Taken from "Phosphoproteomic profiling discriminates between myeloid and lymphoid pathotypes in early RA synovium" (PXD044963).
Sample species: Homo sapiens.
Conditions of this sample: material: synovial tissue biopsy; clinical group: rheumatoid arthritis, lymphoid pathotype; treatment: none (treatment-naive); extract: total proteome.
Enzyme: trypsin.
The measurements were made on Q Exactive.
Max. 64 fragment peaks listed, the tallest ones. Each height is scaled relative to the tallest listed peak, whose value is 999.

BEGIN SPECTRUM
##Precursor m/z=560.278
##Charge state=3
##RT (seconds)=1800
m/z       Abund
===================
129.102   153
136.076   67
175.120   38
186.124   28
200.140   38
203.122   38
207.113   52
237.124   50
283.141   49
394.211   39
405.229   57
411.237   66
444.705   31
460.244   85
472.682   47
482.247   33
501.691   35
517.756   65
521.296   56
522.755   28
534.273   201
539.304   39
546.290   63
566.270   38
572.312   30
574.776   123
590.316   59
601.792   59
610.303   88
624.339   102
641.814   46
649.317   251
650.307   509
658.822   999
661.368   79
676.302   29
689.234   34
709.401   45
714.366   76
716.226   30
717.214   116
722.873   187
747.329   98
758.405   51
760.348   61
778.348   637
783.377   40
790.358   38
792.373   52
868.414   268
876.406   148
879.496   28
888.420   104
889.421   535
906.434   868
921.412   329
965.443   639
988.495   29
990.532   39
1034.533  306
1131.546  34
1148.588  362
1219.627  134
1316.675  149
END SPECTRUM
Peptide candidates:
1. YAKPANKQEDEVMR | 0.99
Molecular formula: C71H115N21O24S
Calculated monoisotopic mass: 1677.8145 Da
Explained intensity: 38%
Protein: Actin-related protein 2/3 complex subunit 3 (ARPC3, O15145)
Position in protein: 117-130
Peptide ends: one end was not made by the enzyme
Ion assignments: 658.822 y_11(2+), 778.348 y_6, 650.307 y_11-NH3(2+), 534.273 y_4, 722.873 y_12(2+), 574.776 y_9(2+), 610.303 y_10(2+), 714.366 y_12-NH3(2+), 136.076 immonium Y, 411.237 int. KPAN, 517.756 y_8(2+), 760.348 y_6-H2O, 601.792 y_10-NH3(2+), 405.229 y_3, 207.113 a_2, 283.141 int. PAN, 175.120 y_1, 566.270 y_9-NH3(2+), 203.122 y_3(2+), 482.247 y_12(3+), 444.705 y_7-H2O(2+)